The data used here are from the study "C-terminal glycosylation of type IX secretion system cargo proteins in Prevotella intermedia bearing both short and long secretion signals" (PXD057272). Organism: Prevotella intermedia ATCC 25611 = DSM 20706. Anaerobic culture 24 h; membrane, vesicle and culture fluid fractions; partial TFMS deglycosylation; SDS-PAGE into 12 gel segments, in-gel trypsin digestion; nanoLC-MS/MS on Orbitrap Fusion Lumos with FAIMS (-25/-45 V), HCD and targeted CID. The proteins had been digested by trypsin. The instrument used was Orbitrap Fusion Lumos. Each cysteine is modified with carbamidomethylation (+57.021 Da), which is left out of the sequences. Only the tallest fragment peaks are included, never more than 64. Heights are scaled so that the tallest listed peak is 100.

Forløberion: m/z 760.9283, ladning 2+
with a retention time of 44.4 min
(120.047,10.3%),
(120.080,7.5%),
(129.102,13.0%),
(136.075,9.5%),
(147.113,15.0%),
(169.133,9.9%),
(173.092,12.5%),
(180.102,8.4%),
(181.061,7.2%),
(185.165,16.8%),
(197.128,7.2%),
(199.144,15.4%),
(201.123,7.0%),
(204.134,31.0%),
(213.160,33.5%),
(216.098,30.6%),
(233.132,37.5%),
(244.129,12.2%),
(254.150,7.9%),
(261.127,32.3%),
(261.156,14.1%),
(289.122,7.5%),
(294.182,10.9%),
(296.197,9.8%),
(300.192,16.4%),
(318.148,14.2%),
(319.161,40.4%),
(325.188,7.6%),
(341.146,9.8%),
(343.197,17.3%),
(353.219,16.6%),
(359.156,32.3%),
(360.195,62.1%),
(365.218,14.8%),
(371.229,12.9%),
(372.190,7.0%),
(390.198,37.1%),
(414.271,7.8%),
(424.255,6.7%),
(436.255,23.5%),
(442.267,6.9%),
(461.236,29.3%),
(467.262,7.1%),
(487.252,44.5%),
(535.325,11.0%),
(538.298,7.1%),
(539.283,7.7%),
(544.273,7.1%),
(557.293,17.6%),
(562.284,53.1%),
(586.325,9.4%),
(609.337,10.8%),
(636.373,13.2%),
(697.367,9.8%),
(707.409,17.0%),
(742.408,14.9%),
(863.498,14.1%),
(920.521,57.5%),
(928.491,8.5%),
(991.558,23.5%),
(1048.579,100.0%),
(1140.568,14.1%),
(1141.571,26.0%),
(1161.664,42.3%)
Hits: {"VLM[+15.9949]IGAGGVATVAAFK": "confident, 99%"}
Modified residues: oxidation on M3 | Precursor mass error: -0.8 ppm | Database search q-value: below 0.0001 | Precursor neutral mass: 1519.842 Da
Ions assigned: imm. F at 120.080, y1-H2O at 129.102, y1 at 147.113, a2 at 185.165, b2 at 213.160, y2 at 294.182, b3-CH4SO at 296.197, internal-M[+15.9949]IG at 318.148, internal-ATVA at 343.197, b3 at 360.195, y3 at 365.218, internal-VATV at 371.229, y4 at 436.255, y5 at 535.325, y6 at 636.373, b8-H2O at 697.367, y7 at 707.409, y9 at 863.498, y10 at 920.521, y11 at 991.558, y12 at 1048.579, y13 at 1161.664